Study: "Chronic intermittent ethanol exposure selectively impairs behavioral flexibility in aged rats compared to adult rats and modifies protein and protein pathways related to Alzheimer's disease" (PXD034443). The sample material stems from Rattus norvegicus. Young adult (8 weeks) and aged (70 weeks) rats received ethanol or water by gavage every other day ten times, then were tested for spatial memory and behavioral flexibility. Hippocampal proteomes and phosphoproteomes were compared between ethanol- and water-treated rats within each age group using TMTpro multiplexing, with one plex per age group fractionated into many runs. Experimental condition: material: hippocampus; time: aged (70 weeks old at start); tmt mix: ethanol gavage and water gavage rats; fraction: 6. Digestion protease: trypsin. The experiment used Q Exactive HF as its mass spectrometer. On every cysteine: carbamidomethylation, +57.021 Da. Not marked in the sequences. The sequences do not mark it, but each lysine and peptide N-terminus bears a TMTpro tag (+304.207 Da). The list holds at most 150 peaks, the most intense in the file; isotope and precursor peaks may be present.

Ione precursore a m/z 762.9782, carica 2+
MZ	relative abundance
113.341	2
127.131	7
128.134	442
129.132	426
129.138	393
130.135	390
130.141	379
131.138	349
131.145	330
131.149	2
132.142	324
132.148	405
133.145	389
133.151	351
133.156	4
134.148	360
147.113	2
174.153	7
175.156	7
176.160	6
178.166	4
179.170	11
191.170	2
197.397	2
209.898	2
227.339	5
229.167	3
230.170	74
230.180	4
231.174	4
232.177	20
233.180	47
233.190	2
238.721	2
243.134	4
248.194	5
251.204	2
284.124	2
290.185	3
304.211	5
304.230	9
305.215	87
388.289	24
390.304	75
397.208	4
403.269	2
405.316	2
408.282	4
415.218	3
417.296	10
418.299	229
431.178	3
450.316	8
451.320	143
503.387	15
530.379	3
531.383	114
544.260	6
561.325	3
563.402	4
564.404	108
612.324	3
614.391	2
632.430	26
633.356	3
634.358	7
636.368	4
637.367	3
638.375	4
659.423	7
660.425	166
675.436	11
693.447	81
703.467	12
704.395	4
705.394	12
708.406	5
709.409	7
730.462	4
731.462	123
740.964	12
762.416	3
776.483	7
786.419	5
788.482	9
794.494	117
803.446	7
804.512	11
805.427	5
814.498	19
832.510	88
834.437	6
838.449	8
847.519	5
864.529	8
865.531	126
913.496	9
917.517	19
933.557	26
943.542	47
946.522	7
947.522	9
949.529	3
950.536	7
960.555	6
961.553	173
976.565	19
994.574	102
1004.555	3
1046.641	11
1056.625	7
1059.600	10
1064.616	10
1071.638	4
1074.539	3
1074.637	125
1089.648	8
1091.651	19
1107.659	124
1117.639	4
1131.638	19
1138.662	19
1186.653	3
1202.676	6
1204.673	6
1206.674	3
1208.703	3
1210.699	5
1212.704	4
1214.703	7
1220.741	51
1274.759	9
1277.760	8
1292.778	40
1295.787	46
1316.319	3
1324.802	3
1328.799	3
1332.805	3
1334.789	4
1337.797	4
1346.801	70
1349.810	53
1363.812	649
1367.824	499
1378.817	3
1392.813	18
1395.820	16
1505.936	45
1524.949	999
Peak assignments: reporter ion = 127.13, reporter ion = 128.13, reporter ion = 129.13, reporter ion = 129.14, reporter ion = 130.14, reporter ion = 130.14, reporter ion = 131.14, reporter ion = 131.15, reporter ion = 131.15, reporter ion = 132.14, reporter ion = 132.15, reporter ion = 133.15, reporter ion = 133.15, reporter ion = 133.16, reporter ion = 134.15, int(LE) = 243.13, intact tag = 305.22, a1 = 390.30, int(LEAT) = 415.22, b1 = 418.30, int(EATE) = 431.18, y1 = 451.32, a2 = 503.39, b2 = 531.38, y2 = 564.40, a3 = 632.43, b3 = 660.43, y3-H2O = 675.44, y3 = 693.45, a4 = 703.47, b4 = 731.46, y4-H2O = 776.48, y4 = 794.49, a5 = 804.51, b5-H2O = 814.50, b5 = 832.51, y5-H2O = 847.52, y5 = 865.53, a6 = 933.56, b6-H2O = 943.54, b6 = 961.55, y6-H2O = 976.57, y6 = 994.57, a7 = 1046.64, b7-H2O = 1056.63, b7 = 1074.64, y7-H2O = 1089.65, y7 = 1107.66, p = 1524.95
Call: LLEATELK (99%)
Modifications: only the fixed ones | Monoisotopic mass: 1523.9420 Da | Neutral mass: 1523.942 Da